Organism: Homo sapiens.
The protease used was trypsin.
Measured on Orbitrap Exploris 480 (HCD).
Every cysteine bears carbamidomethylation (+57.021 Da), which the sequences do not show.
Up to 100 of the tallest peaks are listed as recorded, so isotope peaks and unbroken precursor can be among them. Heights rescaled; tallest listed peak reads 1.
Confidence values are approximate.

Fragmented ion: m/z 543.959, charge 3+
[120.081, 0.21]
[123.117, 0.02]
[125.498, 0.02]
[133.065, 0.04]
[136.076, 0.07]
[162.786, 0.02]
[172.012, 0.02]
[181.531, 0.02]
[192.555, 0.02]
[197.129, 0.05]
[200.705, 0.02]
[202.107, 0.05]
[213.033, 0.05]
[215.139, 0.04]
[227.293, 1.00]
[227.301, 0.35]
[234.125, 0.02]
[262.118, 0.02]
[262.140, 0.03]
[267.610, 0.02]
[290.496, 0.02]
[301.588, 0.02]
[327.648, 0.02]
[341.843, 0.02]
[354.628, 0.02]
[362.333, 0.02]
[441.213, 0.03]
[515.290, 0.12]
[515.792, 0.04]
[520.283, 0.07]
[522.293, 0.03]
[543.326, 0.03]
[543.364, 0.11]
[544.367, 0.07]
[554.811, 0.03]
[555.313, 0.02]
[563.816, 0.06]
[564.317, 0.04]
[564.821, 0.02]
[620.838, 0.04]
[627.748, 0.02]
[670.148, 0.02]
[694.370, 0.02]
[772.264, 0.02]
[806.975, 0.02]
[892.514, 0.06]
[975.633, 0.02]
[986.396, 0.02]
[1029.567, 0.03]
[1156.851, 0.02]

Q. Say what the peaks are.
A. 262.140 -> y2 +DK, 522.293 -> y4 +FI, 892.514 -> y8, 1029.567 -> y9 +H, 515.290 -> y9 2+, 563.816 -> y10 2+ +P, 620.838 -> y11 2+ +N, 694.370 -> y12 2+ +F, 554.811 -> y10-H2O 2+, 215.139 -> a2, 120.081 -> F immonium, 515.792 -> y9 2+ isotope, 555.313 -> y10-H2O 2+ isotope, 564.317 -> y10 2+ isotope, 564.821 -> y10 2+ 2nd isotope

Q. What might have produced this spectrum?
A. ELFNPHGISIFIDK
Probability: 99%

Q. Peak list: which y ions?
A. y2, y4, y8, y9, y10, y11 and y12.